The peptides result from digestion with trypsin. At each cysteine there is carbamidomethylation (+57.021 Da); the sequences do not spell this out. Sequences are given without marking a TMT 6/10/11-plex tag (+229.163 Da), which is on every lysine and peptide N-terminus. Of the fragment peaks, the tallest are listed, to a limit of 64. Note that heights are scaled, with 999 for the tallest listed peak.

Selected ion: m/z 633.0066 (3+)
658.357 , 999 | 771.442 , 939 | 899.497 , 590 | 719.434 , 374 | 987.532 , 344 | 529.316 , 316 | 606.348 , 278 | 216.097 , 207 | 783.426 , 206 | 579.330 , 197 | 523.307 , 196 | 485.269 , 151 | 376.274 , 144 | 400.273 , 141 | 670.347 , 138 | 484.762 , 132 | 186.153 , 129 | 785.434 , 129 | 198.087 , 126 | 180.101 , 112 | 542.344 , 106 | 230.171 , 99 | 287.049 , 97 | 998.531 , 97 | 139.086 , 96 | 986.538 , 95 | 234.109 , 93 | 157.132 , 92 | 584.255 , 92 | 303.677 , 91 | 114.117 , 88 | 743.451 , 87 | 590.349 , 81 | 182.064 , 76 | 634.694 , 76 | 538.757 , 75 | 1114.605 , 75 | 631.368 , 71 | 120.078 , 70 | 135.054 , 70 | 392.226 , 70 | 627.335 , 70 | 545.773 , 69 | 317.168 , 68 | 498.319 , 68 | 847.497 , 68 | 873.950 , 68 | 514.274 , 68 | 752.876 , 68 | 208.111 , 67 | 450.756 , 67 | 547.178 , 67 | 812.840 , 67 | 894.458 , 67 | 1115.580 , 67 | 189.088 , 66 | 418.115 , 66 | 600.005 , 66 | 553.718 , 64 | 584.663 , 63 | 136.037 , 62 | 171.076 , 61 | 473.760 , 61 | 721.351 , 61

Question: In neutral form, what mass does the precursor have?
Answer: The calculation (m/z − 1.00728) × 3 returns 1895.998 Da.

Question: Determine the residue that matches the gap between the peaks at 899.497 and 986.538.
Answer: The observed gap, 87.041, agrees with the residue mass of serine (S), 87.032.

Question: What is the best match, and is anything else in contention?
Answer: VAEELQSQLM[Oxidation]M[Oxidation]K - 99%

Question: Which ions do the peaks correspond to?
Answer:
198.087,internal QS-H2O
216.097,internal QS
230.171,tag ion
376.274,y1
400.273,b2
523.307,y2
529.316,b3
606.348,y3-CH4SO
627.335,parent-NH3+++
658.357,b4
670.347,y3
719.434,y4-CH4SO
743.451,a5
771.442,b5
783.426,y4
894.458,y5-NH3
899.497,b6
986.538,b7
998.531,y6
1114.605,b8

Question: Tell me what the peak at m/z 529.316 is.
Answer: The ion b3 gives the peak at m/z 529.316; it corresponds to the first 3 residues (VAE), charge 1+.

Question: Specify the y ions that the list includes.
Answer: y1, y2, y3, y4 and y6.

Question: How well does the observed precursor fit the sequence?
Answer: Since the calculated m/z is 633.0107, the error works out to -6.4 ppm.